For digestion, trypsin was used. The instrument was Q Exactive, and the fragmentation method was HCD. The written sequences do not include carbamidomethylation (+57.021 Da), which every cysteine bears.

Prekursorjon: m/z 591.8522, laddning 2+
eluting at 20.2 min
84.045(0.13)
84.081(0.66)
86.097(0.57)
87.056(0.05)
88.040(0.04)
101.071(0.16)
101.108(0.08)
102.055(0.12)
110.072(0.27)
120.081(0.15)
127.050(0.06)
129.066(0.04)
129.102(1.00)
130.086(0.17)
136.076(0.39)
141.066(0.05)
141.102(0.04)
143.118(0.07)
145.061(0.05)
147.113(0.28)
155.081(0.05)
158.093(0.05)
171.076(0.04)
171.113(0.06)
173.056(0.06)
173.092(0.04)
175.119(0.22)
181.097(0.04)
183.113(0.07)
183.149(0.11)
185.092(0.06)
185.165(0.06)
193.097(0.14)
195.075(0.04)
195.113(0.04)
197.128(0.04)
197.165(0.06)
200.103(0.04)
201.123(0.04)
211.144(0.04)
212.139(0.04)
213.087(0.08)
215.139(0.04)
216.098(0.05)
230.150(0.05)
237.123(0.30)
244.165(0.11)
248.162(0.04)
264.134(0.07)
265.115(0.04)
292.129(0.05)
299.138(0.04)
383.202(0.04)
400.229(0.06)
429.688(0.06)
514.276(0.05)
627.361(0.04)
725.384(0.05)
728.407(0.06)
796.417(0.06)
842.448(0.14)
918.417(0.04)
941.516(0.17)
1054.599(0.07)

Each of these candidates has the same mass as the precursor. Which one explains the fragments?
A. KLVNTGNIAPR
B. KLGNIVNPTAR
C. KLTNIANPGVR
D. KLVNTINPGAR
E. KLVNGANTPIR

Answer: D (KLVNTINPGAR). Totals of matched b and y ions: 6 for A, 3 for B, 3 for C, 8 for D and 5 for E.

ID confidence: 99%
Marked peaks: {"84.081": "imm(K-NH3)", "86.097": "imm(L/I)", "175.119": "y1", "941.516": "y9", "842.448": "y8", "101.108": "a1", "1054.599": "y10", "728.407": "y7", "400.229": "y4", "514.276": "y5", "87.056": "imm(N)", "158.093": "y1-NH3", "627.361": "y6", "383.202": "y4-NH3"}